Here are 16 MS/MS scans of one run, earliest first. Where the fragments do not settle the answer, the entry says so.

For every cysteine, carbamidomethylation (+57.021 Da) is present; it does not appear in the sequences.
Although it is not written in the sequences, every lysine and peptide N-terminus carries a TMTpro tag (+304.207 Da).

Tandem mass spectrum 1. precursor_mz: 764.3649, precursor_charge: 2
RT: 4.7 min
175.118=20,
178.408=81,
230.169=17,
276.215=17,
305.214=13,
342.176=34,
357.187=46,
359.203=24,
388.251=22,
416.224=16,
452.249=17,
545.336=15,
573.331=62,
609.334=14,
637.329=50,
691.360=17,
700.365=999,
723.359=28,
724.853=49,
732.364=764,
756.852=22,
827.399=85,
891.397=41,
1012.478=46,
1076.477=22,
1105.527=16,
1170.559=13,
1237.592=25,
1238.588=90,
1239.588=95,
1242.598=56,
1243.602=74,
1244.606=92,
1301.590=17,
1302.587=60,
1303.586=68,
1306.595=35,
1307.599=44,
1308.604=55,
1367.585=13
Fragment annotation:
175.118,y1
359.203,y3
891.397,y9
1076.477,y11
452.249,b1
637.329,b3
342.176,y3-NH3
827.399,y9-CH4SO
1012.478,y11-CH4SO
573.331,b3-CH4SO
1105.527,b9-CH4SO
609.334,a3
732.364,prec-CH4SO^2
305.214,whole tag
Interpretation: M[Oxidation]GQPGSGSM[Oxidation]PSR, 90%
Modified residues: oxidation on M1 and oxidation on M9
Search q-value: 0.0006

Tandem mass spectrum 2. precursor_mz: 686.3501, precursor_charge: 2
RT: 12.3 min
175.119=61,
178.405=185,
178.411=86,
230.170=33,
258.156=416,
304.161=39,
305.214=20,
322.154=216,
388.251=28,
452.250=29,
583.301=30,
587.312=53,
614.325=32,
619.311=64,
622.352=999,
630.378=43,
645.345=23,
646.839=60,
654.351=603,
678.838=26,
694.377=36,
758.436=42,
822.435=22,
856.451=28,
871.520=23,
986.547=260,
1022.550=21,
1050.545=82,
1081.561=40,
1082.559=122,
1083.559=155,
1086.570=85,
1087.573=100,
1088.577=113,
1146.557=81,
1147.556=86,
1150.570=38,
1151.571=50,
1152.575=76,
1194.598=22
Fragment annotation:
175.119,y1
322.154,y2
452.250,b1
694.377,b3
822.435,b4
1050.545,b6
258.156,y2-CH4SO
614.325,y5-CH4SO
856.451,y7-CH4SO
630.378,b3-CH4SO
758.436,b4-CH4SO
871.520,b5-CH4SO
986.547,b6-CH4SO
1022.550,a6
654.351,prec-CH4SO^2
305.214,whole tag
Interpretation: M[Oxidation]LEQLDM[Oxidation]R, 90%
Modified residues: oxidation on M1 and oxidation on M7
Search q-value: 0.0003

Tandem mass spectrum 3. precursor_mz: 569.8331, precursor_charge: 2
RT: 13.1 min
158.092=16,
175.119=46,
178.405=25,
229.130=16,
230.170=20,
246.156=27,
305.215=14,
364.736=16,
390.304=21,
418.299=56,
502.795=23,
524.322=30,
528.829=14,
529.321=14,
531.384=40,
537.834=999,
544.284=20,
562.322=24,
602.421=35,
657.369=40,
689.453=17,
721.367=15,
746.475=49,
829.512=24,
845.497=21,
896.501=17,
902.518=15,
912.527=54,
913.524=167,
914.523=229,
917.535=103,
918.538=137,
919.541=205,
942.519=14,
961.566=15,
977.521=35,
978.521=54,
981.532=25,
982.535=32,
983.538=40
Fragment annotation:
175.119,y1
246.156,y2
721.367,y7
418.299,b1
531.384,b2
746.475,b5
158.092,y1-NH3
229.130,y2-NH3
544.284,y6-CH4SO
657.369,y7-CH4SO
829.512,b6-CH4SO
390.304,a1
537.834,prec-CH4SO^2
305.215,whole tag
Interpretation: LLGASM[Oxidation]AR, 90%
Modified residues: oxidation on M6
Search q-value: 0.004

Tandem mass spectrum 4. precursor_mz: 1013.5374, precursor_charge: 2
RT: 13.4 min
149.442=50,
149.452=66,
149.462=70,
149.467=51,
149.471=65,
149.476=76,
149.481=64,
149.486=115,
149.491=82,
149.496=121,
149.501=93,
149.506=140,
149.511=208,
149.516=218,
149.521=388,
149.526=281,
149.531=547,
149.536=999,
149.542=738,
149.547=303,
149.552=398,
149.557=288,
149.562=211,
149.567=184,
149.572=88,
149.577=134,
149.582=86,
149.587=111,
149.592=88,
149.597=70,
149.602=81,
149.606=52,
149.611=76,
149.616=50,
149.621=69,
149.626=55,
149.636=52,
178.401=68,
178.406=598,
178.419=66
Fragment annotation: no assignments
Interpretation: NSPNNISGISNPPGTPR, 60%; anything else, 40%

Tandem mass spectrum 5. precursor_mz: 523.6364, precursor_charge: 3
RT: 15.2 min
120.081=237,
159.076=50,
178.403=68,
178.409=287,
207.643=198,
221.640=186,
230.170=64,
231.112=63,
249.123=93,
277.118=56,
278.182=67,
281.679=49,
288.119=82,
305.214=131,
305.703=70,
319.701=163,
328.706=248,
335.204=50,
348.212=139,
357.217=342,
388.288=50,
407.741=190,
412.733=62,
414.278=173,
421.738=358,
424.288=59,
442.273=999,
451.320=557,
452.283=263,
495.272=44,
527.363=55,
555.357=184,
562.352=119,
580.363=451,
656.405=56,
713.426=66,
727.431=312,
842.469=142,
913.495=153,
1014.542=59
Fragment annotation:
451.320,y1
580.363,y2
727.431,y3
913.495,y5
1014.542,y6
442.273,b1
221.640,b1^2
555.357,b2
278.182,b2^2
656.405,b3
328.706,b3^2
713.426,b4
357.217,b4^2
842.469,b5
421.738,b5^2
495.272,b6^2
562.352,y2-H2O
281.679,y2-H2O^2
319.701,b3-H2O^2
348.212,b4-H2O^2
412.733,b5-H2O^2
414.278,a1
527.363,a2
159.076,int. TG
249.123,int. EF-CO
277.118,int. EF
288.119,int. TGE
120.081,immonium F
305.214,whole tag
Interpretation: HLTGEFEK, 99%
Modified residues: only the fixed ones
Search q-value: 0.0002

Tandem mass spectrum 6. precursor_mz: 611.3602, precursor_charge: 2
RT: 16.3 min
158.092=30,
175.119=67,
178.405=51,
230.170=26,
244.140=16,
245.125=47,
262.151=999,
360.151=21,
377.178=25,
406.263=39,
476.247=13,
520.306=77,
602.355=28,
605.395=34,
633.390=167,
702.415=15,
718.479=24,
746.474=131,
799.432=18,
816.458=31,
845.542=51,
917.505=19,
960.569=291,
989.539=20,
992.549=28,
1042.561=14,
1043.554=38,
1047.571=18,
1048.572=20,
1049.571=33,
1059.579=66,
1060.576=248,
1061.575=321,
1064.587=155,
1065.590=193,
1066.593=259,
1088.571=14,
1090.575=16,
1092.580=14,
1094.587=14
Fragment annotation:
175.119,y1
262.151,y2
377.178,y3
476.247,y4
702.415,y6
816.458,y7
406.263,b1
520.306,b2
633.390,b3
746.474,b4
845.542,b5
960.569,b6
158.092,y1-NH3
244.140,y2-H2O
245.125,y2-NH3
360.151,y3-NH3
799.432,y7-NH3
605.395,a3
718.479,a4
602.355,prec-H2O^2
Interpretation: TNLIVDSR, 99%
Modified residues: only the fixed ones
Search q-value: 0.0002

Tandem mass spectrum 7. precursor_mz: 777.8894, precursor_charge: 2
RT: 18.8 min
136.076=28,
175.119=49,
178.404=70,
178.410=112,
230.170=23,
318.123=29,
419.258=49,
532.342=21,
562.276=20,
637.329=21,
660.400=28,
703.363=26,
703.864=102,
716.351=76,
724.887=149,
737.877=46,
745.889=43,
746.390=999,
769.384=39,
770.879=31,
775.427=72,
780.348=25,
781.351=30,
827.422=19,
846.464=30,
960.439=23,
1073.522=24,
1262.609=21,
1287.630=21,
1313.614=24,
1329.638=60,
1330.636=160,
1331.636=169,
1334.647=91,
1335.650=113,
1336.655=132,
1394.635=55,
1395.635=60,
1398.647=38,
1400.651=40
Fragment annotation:
175.119,y1
562.276,y4
780.348,y6
419.258,b1
532.342,b2
660.400,b3
775.427,b4
846.464,b5
318.123,y2-NH3
716.351,y6-CH4SO
745.889,prec-CH4SO^2
Interpretation: NLQDAM[Oxidation]QVCR, 90%
Modified residues: oxidation on M6
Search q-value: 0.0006

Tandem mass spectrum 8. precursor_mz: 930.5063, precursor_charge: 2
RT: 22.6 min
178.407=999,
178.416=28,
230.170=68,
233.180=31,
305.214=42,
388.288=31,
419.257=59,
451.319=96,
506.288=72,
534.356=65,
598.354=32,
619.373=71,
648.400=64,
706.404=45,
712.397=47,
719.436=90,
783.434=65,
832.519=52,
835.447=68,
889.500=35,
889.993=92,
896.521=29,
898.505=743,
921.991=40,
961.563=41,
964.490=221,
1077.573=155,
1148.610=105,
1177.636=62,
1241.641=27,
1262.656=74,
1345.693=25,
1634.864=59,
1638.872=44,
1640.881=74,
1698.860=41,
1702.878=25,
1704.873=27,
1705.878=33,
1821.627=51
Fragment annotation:
451.319,y1
598.354,y2
712.397,y3
783.434,y4
896.521,y5
1241.641,y8
419.257,b1
506.288,b2
619.373,b3
706.404,b4
835.447,b5
964.490,b6
1077.573,b7
1148.610,b8
1262.656,b9
534.356,y2-CH4SO
648.400,y3-CH4SO
719.436,y4-CH4SO
832.519,y5-CH4SO
961.563,y6-CH4SO
1177.636,y8-CH4SO
1345.693,b10-CH4SO
898.505,prec-CH4SO^2
921.991,prec-NH3^2
305.214,whole tag
Interpretation: NSLSEEIANM[Oxidation]K, 99%
Modified residues: oxidation on M10
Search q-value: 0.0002

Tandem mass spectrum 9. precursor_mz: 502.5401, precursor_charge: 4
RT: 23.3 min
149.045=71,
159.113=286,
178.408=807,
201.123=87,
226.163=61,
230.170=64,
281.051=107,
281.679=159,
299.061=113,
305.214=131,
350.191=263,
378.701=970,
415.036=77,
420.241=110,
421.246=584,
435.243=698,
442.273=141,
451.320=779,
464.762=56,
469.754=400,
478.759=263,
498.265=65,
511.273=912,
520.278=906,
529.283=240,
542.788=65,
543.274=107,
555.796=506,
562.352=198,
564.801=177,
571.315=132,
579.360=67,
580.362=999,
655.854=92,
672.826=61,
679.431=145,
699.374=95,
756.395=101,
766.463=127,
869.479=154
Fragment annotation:
451.320,y1
226.163,y1^2
580.362,y2
679.431,y3
766.463,y4
442.273,b1
571.315,b2
699.374,b3
350.191,b3^2
756.395,b4
378.701,b4^2
869.479,b5
435.243,b5^2
478.759,b6^2
529.283,b7^2
564.801,b8^2
562.352,y2-H2O
281.679,y2-H2O^2
469.754,b6-H2O^2
520.278,b7-H2O^2
555.796,b8-H2O^2
655.854,b10-H2O^2
201.123,int. LS
305.214,whole tag
Interpretation: HEQGLSTALSVEK, 99%
Modified residues: only the fixed ones
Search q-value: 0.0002

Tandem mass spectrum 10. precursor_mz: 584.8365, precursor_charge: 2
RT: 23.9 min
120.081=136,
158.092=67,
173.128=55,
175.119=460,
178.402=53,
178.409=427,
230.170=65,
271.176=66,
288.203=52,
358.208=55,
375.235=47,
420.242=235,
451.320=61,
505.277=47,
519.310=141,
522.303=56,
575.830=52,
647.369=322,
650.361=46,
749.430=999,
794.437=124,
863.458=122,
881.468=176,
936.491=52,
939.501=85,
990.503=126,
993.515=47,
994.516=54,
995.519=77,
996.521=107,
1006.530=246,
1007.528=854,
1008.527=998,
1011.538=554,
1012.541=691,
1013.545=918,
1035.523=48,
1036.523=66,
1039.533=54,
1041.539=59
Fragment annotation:
175.119,y1
288.203,y2
375.235,y3
522.303,y4
650.361,y5
749.430,y6
420.242,b1
519.310,b2
647.369,b3
794.437,b4
881.468,b5
158.092,y1-NH3
271.176,y2-NH3
358.208,y3-NH3
505.277,y4-NH3
863.458,b5-H2O
575.830,prec-H2O^2
120.081,immonium F
Interpretation: DVQFSIR, 99%
Modified residues: only the fixed ones
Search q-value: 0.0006

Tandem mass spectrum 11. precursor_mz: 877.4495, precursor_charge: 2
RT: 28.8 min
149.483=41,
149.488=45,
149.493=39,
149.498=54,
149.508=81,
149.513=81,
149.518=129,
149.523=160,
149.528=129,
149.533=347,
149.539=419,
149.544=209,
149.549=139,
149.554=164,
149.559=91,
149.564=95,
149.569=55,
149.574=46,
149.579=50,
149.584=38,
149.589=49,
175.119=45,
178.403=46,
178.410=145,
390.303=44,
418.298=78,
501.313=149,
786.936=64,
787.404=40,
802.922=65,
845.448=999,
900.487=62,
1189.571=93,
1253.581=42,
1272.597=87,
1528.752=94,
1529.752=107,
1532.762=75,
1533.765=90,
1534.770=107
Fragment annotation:
175.119,y1
501.313,y4
787.404,y7
900.487,y8
1189.571,y10
418.298,b1
1253.581,b8
1272.597,y11-CH4SO
390.303,a1
845.448,prec-CH4SO^2
Interpretation: LM[Oxidation]CELGNDVINR, 90%
Modified residues: oxidation on M2
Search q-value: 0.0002

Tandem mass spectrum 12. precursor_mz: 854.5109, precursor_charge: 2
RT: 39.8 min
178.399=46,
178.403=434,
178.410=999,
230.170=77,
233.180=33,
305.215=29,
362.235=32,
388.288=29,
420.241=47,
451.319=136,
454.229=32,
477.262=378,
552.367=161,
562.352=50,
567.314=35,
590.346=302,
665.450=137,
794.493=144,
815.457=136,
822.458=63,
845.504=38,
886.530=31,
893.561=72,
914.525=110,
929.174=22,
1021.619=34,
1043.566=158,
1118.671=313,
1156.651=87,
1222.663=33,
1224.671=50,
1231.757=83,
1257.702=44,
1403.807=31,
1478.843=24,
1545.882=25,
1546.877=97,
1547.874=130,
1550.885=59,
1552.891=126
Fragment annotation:
451.319,y1
552.367,y2
665.450,y3
794.493,y4
893.561,y5
1021.619,y6
1118.671,y7
1231.757,y8
362.235,b1
477.262,b2
590.346,b3
815.457,b5
914.525,b6
1043.566,b7
1156.651,b8
1257.702,b9
562.352,a3
886.530,a6
845.504,prec-H2O^2
454.229,int. DLPQ
567.314,int. PQVEI
305.215,whole tag
Interpretation: GDLPQVEITK, 99%
Modified residues: only the fixed ones
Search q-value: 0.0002

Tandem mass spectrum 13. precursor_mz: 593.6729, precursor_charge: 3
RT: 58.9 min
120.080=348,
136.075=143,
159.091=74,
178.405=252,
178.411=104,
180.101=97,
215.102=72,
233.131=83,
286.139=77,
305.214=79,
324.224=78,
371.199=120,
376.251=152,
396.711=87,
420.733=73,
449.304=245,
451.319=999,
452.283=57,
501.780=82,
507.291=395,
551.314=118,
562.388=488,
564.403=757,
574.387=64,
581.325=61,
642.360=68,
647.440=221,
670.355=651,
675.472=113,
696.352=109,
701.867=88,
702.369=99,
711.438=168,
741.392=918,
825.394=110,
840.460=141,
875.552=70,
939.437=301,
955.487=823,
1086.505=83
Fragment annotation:
451.319,y1
564.403,y2
711.438,y3
376.251,b1
507.291,b2
670.355,b3
741.392,b4
840.460,b5
955.487,b6
647.440,y3-CH4SO
875.552,y5-CH4SO
642.360,a3
215.102,int. VD
286.139,int. AVD
136.075,immonium Y
305.214,whole tag
Interpretation: AMYAVDLM[Oxidation]LK, 99%
Modified residues: oxidation on M8
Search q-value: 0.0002

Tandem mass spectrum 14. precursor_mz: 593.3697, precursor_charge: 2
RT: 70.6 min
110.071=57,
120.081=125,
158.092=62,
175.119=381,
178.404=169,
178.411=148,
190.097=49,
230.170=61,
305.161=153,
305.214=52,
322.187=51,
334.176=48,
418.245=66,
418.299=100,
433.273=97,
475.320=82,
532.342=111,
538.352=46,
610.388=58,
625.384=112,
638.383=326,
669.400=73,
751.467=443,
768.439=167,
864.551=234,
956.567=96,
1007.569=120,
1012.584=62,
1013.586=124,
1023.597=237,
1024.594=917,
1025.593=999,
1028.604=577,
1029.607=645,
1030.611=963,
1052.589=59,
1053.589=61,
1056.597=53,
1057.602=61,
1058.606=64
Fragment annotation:
175.119,y1
322.187,y2
768.439,y6
418.299,b1
475.320,b2
638.383,b3
751.467,b4
864.551,b5
158.092,y1-NH3
305.161,y2-NH3
418.245,y3-NH3
610.388,a3
334.176,int. GYL
120.081,immonium F
305.214,whole tag
Interpretation: LGYLLFR, 99%
Modified residues: only the fixed ones
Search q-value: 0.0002

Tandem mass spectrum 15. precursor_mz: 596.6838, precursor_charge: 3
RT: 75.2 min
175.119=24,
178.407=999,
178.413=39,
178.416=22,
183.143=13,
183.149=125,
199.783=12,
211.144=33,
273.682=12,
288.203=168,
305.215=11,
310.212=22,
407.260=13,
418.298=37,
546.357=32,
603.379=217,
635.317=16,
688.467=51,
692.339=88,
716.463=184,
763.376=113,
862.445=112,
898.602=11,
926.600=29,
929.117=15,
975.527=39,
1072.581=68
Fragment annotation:
175.119,y1
288.203,y2
635.317,y5
692.339,y6
763.376,y7
862.445,y8
975.527,y9
1072.581,y10
418.298,b1
546.357,b2
603.379,b3
716.463,b4
926.600,b6
688.467,a4
898.602,a6
183.149,int. LP-CO
211.144,int. LP
310.212,int. PIV
305.215,whole tag
Interpretation: LQGLPIVAGTMDIR, 99%
Modified residues: only the fixed ones
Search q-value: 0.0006

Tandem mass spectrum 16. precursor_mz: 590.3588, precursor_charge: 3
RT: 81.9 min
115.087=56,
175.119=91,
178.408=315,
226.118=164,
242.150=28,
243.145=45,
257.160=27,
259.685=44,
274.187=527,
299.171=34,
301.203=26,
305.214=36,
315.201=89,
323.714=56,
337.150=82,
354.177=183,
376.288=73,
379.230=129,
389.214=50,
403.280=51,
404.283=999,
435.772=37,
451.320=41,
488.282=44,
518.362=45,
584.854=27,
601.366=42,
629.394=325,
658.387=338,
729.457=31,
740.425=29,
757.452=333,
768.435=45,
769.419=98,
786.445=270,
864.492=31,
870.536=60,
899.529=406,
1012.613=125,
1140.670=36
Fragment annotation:
175.119,y1
274.187,y2
389.214,y3
488.282,y4
601.366,y5
658.387,y6
786.445,y7
899.529,y8
1012.613,y9
1140.670,y10
404.283,b1
629.394,b3
757.452,b4
870.536,b5
257.160,y2-NH3
768.435,y7-H2O
769.419,y7-NH3
740.425,b4-NH3
376.288,a1
729.457,a4
226.118,int. PQ
242.150,int. QI
299.171,int. LQG
354.177,int. PQQ
305.214,whole tag
Interpretation: VPQQILQGLVDVR, 99%
Modified residues: only the fixed ones
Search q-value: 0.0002

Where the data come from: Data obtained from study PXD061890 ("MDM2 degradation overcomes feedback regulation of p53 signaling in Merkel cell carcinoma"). Source organism: Homo sapiens. Digestion enzyme: trypsin. Recorded with HCD fragmentation (instrument: Orbitrap Fusion Lumos).